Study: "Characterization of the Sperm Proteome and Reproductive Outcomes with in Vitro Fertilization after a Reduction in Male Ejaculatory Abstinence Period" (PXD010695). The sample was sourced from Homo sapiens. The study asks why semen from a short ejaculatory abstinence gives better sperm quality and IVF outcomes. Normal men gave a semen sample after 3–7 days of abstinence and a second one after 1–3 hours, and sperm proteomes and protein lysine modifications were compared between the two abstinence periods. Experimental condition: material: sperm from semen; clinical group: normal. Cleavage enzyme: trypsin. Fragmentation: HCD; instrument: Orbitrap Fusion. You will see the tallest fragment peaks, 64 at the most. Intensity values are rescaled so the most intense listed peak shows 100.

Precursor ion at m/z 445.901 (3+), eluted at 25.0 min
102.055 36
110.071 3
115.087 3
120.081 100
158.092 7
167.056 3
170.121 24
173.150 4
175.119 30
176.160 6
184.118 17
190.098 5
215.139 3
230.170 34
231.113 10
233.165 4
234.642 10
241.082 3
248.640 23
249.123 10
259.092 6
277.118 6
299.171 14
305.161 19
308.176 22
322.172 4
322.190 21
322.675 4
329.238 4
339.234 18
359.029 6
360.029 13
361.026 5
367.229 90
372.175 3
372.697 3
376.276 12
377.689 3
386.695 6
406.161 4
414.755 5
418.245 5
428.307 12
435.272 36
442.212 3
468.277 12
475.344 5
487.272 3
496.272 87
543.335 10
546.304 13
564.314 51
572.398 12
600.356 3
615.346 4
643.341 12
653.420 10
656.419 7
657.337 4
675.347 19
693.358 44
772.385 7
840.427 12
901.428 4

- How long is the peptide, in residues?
  8 amino acid residues.

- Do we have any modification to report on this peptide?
  Yes, the peptide bears a TMT 6/10/11-plex tag on the N-terminus.

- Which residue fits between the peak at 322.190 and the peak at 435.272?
  It works out to 113.082, which fits leucine or isoleucine (L/I) (residue mass 113.084).

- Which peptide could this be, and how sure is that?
  1. (+229.16)-HEFEELFR 99%

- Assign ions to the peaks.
  175.119 -> y1, 322.190 -> y2, 435.272 -> y3, 564.314 -> y4, 693.358 -> y5, 840.427 -> y6, 367.229 -> b1, 184.118 -> b1++, 496.272 -> b2, 248.640 -> b2++, 643.341 -> b3, 322.172 -> b3++, 772.385 -> b4, 386.695 -> b4++, 901.428 -> b5, 158.092 -> y1-NH3, 305.161 -> y2-NH3, 418.245 -> y3-NH3, 546.304 -> y4-H2O, 675.347 -> y5-H2O, 377.689 -> b4-H2O++, 442.212 -> b5-H2O++, 339.234 -> a1, 468.277 -> a2, 615.346 -> a3, 241.082 -> int. EE-H2O, 249.123 -> int. EF-CO, 259.092 -> int. EE, 277.118 -> int. EF, 372.175 -> int. EEL, 406.161 -> int. EFE, 102.055 -> immonium E, 110.071 -> immonium H, 120.081 -> immonium F, 230.170 -> tag ion

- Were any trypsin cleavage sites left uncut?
  Zero missed sites.

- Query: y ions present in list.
  y1, y2, y3, y4, y5 and y6.

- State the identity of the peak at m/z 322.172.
  m/z: 322.172 | Ion: b3++ | Description: the first 3 residues (HEF), charge 2+